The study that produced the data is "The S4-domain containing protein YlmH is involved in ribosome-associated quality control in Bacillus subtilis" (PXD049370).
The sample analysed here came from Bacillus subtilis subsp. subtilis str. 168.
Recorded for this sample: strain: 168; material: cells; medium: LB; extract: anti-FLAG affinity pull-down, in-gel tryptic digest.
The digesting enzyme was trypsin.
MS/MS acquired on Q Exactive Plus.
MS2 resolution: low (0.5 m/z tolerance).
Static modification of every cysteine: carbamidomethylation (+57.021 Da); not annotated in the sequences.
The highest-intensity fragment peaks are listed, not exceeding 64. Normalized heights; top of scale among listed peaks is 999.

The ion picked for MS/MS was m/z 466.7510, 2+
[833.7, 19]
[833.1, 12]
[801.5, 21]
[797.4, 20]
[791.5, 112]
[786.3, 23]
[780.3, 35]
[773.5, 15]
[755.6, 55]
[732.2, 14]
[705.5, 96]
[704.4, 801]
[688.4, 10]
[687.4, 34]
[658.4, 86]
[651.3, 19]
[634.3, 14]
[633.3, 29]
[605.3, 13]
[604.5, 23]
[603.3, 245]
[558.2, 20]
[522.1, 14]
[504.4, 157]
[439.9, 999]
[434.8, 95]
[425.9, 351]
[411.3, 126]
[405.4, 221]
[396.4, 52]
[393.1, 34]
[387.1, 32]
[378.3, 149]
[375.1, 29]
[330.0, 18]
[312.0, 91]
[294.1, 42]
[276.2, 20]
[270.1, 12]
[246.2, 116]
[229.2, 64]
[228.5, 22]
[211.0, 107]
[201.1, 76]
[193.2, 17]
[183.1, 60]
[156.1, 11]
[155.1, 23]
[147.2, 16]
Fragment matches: 147.2 [y1], 246.2 [y2], 375.1 [y3], 504.4 [y4], 603.3 [y5], 704.4 [y6], 791.5 [y7], 396.4 [y7²⁺], 558.2 [b5], 687.4 [b6], 786.3 [b7], 211.0 [b2-H2O], 411.3 [b4-H2O], 201.1 [a2], 604.5 [y5 iso1], 688.4 [b6 iso1], 705.5 [y6 iso1]
Candidate: [Acetyl]-VSTVEEVK
P(correct): 80%
Neutral mass: 931.487 Da